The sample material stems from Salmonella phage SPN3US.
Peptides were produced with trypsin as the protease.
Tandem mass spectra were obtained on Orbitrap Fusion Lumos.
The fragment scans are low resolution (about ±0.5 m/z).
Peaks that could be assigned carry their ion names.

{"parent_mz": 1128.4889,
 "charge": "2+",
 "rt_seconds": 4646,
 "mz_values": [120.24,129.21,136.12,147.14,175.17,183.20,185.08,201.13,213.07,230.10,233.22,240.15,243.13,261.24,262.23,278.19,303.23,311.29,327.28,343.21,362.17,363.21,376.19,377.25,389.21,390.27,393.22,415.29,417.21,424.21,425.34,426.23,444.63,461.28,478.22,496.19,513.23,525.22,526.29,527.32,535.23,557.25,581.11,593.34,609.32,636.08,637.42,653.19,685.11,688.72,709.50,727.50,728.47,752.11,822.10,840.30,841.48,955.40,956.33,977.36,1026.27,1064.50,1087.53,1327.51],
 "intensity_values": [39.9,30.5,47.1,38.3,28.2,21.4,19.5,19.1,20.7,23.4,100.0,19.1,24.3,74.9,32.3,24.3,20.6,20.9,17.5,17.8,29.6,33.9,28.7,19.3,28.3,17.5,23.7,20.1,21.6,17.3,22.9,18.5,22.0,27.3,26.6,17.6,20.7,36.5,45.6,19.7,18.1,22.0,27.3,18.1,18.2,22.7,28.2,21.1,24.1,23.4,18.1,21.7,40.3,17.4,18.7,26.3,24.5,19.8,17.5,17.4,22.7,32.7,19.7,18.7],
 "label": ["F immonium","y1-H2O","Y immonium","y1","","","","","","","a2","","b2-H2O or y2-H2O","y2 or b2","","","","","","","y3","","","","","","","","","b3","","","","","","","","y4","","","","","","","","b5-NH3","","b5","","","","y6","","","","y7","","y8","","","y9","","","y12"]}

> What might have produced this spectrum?
IFYNDFEADDADLSDYTNK
Estimated probability: 95%

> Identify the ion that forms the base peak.
The ion observed at m/z 233.22 is a2. It represents the first 2 residues (IF), charge 1+, minus CO.